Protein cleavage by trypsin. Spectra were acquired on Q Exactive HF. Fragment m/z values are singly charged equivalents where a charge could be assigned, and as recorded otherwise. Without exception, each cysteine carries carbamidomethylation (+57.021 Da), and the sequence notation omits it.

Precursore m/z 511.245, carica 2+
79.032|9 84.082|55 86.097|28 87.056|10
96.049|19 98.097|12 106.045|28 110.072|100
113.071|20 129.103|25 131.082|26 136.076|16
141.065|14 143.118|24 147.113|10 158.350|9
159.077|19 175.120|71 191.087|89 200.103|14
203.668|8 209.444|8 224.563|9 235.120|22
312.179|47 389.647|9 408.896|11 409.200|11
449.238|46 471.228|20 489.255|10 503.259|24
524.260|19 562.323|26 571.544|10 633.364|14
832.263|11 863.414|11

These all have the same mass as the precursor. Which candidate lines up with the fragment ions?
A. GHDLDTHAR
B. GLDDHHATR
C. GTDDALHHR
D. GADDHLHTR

Candidate C. Looking at matched b and y ions, we get 1 for A, 1 for B, 7 for C and 1 for D.

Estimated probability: 99%
Labelled peaks:
immonium L/I 86.10
immonium H 110.07
a2 131.08
b2-H2O 141.07
b2 159.08
y1 175.12
y2 312.18
y3 449.24
y4 562.32
y5 633.36
y7 863.41